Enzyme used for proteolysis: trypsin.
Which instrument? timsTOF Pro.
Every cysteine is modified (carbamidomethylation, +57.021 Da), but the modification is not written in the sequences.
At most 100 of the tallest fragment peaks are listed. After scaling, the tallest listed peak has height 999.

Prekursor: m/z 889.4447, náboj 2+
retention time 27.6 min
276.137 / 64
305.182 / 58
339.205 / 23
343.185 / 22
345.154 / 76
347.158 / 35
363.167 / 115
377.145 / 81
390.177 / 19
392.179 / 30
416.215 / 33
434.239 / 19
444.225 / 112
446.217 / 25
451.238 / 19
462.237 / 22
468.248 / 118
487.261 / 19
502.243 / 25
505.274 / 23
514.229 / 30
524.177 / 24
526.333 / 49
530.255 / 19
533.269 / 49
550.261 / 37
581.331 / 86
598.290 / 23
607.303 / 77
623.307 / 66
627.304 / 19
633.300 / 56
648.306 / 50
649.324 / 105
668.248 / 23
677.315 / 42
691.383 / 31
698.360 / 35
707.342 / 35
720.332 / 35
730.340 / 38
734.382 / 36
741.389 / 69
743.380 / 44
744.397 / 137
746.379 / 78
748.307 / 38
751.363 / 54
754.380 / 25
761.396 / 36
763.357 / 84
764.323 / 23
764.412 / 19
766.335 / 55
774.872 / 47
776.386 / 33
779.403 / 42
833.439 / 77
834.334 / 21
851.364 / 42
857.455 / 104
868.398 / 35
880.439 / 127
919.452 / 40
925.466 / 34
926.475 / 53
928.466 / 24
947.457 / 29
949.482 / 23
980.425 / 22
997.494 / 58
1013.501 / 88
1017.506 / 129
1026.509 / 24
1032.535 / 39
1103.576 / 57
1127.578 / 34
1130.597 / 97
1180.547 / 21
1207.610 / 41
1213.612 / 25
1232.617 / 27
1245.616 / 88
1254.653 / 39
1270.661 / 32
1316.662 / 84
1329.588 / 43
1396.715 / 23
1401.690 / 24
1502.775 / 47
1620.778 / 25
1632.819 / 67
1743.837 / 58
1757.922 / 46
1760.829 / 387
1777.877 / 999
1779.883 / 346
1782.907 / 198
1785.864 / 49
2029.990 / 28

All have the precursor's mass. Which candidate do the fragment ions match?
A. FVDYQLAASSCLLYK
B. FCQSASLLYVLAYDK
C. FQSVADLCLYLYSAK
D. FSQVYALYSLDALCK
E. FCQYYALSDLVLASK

Which one? C, FQSVADLCLYLYSAK.

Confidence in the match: near certain
Peak identities: 276.137 b(2); 305.182 y(3); 345.154 b(3)-H2O; 363.167 b(3); 434.239 a(4); 444.225 b(4)-H2O; 462.237 b(4); 468.248 y(4); 533.269 b(5); 581.331 y(5); 623.307 y(10)++; 648.306 b(6); 743.380 b(7)-H2O; 744.397 y(6); 761.396 b(7); 880.439 p-H2O++; 1017.506 y(8); 1130.597 y(9); 1180.547 b(10)-NH3; 1245.616 y(10); 1316.662 y(11); 1502.775 y(13)